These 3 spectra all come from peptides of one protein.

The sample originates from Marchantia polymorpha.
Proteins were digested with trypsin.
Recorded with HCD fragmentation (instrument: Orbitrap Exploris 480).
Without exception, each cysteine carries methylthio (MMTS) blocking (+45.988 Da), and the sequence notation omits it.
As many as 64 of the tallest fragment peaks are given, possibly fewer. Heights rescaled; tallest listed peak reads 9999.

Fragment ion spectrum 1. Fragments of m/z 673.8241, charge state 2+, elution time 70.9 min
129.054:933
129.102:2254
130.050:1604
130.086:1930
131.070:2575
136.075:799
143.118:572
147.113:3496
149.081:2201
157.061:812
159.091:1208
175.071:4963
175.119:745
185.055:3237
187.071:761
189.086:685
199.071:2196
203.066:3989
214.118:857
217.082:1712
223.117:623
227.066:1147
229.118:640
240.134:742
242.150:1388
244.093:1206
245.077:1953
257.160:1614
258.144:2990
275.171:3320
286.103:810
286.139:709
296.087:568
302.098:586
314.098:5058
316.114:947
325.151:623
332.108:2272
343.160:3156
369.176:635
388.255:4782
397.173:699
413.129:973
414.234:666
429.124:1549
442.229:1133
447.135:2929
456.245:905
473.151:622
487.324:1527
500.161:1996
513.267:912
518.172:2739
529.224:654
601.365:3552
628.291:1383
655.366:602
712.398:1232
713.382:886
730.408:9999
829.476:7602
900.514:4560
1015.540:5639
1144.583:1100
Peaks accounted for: y1 = 147.113 | y2 = 275.171 | y3 = 388.255 | y4 = 487.324 | y5 = 601.365 | y6 = 730.408 | y7 = 829.476 | y8 = 900.514 | y9 = 1015.540 | y10 = 1144.583 | b2 = 203.066 | b3 = 332.108 | b4 = 447.135 | b5 = 518.172 | y1-H2O = 129.102 | y1-NH3 = 130.086 | y2-H2O = 257.160 | y2-NH3 = 258.144 | y6-H2O = 712.398 | y6-NH3 = 713.382 | b2-H2O = 185.055 | b3-H2O = 314.098 | b4-H2O = 429.124 | b5-H2O = 500.161 | a2 = 175.071 | internal-DA = 187.071 | internal-SE-CO = 189.086 | internal-SE-H2O = 199.071 | internal-NV = 214.118 | internal-SE = 217.082 | internal-ED-H2O = 227.066 | internal-VE = 229.118 | internal-LQ = 242.150 | internal-EN = 244.093 | internal-ED = 245.077 | internal-DAV = 286.139 | internal-EDA = 316.114 | internal-VEN-H2O = 325.151 | internal-VEN = 343.160 | internal-VENV = 442.229 | internal-ENVL = 456.245
Putative peptide: DSEDAVENVLQK
Probability: 0.99
Other possibilities: n/a

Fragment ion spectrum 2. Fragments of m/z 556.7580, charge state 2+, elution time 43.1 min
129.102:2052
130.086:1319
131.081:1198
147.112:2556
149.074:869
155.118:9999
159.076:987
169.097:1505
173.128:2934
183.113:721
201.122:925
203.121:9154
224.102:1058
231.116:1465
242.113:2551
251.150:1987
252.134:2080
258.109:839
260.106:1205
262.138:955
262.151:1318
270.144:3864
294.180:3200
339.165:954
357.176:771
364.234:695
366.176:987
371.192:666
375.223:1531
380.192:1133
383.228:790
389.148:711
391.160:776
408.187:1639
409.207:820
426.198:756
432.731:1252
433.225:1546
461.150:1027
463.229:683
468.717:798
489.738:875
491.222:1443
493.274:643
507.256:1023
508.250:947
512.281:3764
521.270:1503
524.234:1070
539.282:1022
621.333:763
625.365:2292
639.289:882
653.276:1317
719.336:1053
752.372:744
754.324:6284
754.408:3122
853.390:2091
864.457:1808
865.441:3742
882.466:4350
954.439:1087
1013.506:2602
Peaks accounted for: y1 = 147.112 | y2 = 294.180 | y3 = 409.207 | y4 = 524.234 | y5 = 653.276 | y6 = 754.324 | y7 = 853.390 | y8 = 954.439 | b2 = 159.076 | y1-H2O = 129.102 | y1-NH3 = 130.086 | y8-H2O²⁺ = 468.717 | b3-H2O = 242.113 | a2 = 131.081 | internal-TEDD = 461.150
Putative peptide: ASTVTEDDFK
Probability: 0.99
Other possibilities: n/a

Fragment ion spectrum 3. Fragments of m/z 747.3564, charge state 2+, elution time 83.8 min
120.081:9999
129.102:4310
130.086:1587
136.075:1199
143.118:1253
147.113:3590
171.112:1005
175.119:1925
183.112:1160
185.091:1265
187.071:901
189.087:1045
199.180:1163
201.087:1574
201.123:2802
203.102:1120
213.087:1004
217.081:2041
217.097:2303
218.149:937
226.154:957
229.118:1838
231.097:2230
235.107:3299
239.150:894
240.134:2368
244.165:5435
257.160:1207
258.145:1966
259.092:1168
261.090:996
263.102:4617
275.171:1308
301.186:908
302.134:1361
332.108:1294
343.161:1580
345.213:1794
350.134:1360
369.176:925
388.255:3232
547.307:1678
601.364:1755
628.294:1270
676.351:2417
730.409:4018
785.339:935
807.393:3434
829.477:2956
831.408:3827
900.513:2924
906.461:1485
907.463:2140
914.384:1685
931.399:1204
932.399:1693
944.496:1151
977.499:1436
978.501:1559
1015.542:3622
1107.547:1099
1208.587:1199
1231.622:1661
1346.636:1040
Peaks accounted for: y1 = 147.113 | y2 = 275.171 | y3 = 388.255 | y5 = 601.364 | y6 = 730.409 | y7 = 829.477 | y8 = 900.513 | y9 = 1015.542 | y11 = 1231.622 | y12 = 1346.636 | b2 = 263.102 | b3 = 350.134 | y1-H2O = 129.102 | y1-NH3 = 130.086 | y2-H2O = 257.160 | y2-NH3 = 258.145 | a2 = 235.107 | internal-DSE = 332.108 | internal-VEN = 343.161 | Imm-F = 120.081
Putative peptide: FDSEDAVENVLQK
Probability: 0.99
Other possibilities: n/a

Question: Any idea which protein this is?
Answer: RRM domain-containing protein (AXG93_3617s1200, A0A176WDB5).

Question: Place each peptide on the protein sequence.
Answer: ASTVTEDDFK (114-123), FDSEDAVENVLQK (154-166), DSEDAVENVLQK (155-166).

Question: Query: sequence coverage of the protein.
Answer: A total of 23 of 510 residues (5%).